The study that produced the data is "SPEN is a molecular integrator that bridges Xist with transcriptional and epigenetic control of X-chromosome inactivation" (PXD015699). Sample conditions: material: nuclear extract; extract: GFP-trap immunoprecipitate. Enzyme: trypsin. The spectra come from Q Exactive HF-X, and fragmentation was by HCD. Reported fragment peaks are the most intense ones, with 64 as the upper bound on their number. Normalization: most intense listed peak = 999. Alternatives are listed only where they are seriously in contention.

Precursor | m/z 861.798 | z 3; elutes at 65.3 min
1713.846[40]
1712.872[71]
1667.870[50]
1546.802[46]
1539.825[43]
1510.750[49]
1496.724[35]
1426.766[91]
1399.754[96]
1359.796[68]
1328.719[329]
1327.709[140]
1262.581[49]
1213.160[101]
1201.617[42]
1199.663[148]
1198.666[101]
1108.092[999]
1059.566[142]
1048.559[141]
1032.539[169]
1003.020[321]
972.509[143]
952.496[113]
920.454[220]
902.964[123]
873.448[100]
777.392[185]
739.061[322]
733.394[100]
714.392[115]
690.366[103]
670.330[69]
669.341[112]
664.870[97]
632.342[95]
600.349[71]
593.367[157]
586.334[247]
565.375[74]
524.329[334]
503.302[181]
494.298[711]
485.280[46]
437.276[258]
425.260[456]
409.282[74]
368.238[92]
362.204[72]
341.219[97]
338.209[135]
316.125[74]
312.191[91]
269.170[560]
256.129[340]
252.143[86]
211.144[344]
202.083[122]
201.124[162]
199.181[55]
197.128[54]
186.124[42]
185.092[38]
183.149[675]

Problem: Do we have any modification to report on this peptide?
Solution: No, none.

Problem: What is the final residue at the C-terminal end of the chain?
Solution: Lysine [K].

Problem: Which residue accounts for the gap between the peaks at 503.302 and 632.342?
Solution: The spacing of 129.040 matches glutamate (E), whose residue mass is 129.043.

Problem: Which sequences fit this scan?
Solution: SAPLPLTVEEFAPAKGITEEPMKK
Confidence: 0.99

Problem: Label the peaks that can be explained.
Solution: 256.13 (b3); 312.19 (int PLT); 503.30 (y4); 632.34 (y5); 664.87 (y12++); 902.96 (y16++); 952.50 (y17++); 1003.02 (y18++); 1032.54 (y9); 1059.57 (y19++); 1108.09 (y20++); 1213.16 (y22++); 1328.72 (y12); 1399.75 (y13)